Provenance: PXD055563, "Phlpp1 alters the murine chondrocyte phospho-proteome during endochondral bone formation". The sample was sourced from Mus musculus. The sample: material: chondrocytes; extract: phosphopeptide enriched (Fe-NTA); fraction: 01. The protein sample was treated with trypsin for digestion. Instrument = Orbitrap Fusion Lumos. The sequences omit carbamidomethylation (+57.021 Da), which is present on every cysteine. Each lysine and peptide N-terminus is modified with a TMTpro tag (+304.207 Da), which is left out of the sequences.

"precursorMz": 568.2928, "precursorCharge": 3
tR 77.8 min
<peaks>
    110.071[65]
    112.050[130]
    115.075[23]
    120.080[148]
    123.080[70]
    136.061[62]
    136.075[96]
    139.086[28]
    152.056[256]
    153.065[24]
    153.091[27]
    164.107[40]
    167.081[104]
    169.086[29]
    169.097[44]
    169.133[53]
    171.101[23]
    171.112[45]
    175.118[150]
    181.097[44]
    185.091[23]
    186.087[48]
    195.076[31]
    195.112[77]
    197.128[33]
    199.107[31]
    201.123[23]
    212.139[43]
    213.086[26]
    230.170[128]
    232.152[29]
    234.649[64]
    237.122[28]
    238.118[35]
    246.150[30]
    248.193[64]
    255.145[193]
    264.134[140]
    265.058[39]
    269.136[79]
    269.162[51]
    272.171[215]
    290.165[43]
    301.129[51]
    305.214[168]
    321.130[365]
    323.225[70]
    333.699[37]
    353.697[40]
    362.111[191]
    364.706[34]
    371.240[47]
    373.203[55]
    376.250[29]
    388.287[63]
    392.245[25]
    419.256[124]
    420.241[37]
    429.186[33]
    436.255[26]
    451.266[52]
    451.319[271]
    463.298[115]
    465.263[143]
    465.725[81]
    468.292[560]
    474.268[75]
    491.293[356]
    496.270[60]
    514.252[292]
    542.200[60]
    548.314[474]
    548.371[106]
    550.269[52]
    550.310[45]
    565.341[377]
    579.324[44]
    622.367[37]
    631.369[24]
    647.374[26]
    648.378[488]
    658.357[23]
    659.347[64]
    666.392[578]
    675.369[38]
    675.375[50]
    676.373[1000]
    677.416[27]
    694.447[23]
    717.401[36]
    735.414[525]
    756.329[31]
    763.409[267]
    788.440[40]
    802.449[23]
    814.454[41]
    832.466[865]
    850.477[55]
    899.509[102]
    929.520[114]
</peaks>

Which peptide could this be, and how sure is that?
WGQPPS(+79.97)PTPVPR (98%)

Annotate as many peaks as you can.
676.373 is b3; 832.466 is y8-H3PO4; 666.392 is y6; 468.292 is y4; 735.414 is y7-H3PO4; 648.378 is a3; 548.314 is b2; 491.293 is b1; 514.252 is y9++; 272.171 is y2; 255.145 is y2-NH3; 362.111 is internal PPS(+79.97); 305.214 is intact tag; 175.118 is y1; 465.263 is y9-H3PO4++; 463.298 is a1; 929.520 is y9-H3PO4; 465.725 is y8++; 195.112 is internal PP; 234.649 is y4++; 659.347 is b3-NH3; 169.133 is internal PV-CO; 451.266 is y4-NH3; 186.087 is internal GQ; 371.240 is y3; 171.112 is internal PT-CO; 181.097 is internal PT-H2O; 265.058 is internal PS(+79.97); 333.699 is y6++; 197.128 is internal PV; 199.107 is internal PT; 658.357 is b3-H2O

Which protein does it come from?
Chromodomain-helicase-DNA-binding protein 4 (Chd4, Q6PDQ2), residues 503 to 514.

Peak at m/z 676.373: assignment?
m/z: 676.373 | Ion: b3 | Description: the first 3 residues (WGQ), charge 1+

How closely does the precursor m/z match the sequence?
A theoretical m/z of 568.2928 puts the error at +0.1 ppm.